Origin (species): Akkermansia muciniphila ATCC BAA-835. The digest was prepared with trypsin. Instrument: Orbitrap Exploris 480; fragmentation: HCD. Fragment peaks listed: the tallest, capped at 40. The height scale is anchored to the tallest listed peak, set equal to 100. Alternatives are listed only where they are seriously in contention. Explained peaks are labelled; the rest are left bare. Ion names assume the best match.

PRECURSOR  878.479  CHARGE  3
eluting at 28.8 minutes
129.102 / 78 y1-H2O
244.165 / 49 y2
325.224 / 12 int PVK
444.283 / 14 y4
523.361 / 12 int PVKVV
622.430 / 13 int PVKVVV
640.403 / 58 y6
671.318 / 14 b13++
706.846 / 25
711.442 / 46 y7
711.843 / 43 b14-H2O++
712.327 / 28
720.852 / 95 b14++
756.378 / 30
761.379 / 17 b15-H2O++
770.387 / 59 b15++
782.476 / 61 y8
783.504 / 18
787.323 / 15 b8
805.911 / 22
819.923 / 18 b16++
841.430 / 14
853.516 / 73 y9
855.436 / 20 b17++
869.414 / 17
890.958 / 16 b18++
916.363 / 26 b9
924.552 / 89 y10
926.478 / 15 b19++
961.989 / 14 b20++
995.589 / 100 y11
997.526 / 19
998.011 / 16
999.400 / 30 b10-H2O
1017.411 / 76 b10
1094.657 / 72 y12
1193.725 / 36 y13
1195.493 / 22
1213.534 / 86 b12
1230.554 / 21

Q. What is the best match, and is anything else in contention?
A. ETSSSSHAETPVKVVVAAAAAPVSLPK
Posterior probability: 0.99

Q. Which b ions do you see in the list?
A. b8, b9, b10, b12, b13, b14, b15, b16, b17, b18, b19 and b20.

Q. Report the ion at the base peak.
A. The signal at m/z 995.589 is annotated y11: the last 11 residues (AAAAAPVSLPK), charge 1+.